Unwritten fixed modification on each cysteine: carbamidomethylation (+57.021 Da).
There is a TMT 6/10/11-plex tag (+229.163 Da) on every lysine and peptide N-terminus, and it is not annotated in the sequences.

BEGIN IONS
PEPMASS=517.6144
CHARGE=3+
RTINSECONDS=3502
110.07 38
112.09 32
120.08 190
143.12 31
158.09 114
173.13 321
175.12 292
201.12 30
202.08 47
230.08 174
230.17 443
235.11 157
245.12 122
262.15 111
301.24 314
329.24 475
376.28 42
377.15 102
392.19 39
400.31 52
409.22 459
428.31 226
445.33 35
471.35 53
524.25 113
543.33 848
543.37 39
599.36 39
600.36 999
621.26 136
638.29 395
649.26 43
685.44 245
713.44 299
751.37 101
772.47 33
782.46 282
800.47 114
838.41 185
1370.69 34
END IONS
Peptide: VVDGLSINDFSR
Est. probability: 99%
PTMs: only the fixed ones | Elemental formula: C65[13C]4H112N17[15N]O22 | Error: -5.8 ppm | Share of listed intensity explained: 95% | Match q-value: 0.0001 | Species: Danio rerio | Residues the ladder does not order: none
Ion assignments: y1 +R (175.12) | y2 +S (262.15) | y3 +F (409.22) | y4 +D (524.25) | y5 +N (638.29) | y6 +I (751.37) | y7 +S (838.41) | b1 +V (329.24) | b2 +V (428.31) | b3 +D (543.33) | b4 +G (600.36) | b5 +L (713.44) | b6 +S (800.47) | y1-NH3 (158.09) | y2-NH3 (245.12) | y3-NH3 (392.19) | y5-NH3 (621.26) | b6-H2O (782.46) | a1 (301.24) | a2 (400.31) | a5 (685.44) | internal-LS-CO (173.13) | internal-LS (201.12) | internal-ND-CO (202.08) | internal-ND (230.08) | internal-FS (235.11) | internal-NDF (377.15) | imm(R-NH3) (112.09) | imm(F) (120.08) | intact tag (230.17)

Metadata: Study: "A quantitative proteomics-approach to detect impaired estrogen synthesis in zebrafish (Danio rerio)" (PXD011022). Biological source: Danio rerio. Conditions of this sample: material: liver; time: 21 days exposure. The digestion used trypsin. Data acquired on Q Exactive.